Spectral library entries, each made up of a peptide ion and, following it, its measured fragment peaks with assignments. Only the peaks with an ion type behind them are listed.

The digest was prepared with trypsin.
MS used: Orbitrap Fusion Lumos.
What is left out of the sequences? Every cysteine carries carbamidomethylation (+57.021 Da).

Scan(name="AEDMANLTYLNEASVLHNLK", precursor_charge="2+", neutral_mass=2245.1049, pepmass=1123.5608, ions=[(200.138, 14, "int. NL-CO"), (201.087, 22, "b2+"), (228.134, 21, "int. NL"), (247.074, 15, "int. DM"), (251.150, 13, "int. LH"), (316.114, 100, "b3+"), (318.112, 19, "int. DMA"), (365.194, 19, "int. LHN"), (374.240, 25, "y3+"), (447.153, 13, "b4+"), (511.298, 72, "y4+"), (518.187, 25, "b5+"), (615.207, 22, "b6-NH3+"), (624.381, 45, "y5+"), (632.241, 15, "b6+"), (810.490, 17, "y7+"), (881.518, 23, "y8+"), (1237.691, 43, "y11+"), (1400.740, 32, "y12+"), (1401.754, 35, "y12+ isotope"), (1501.792, 62, "y13+")])
Estimated confidence: very strong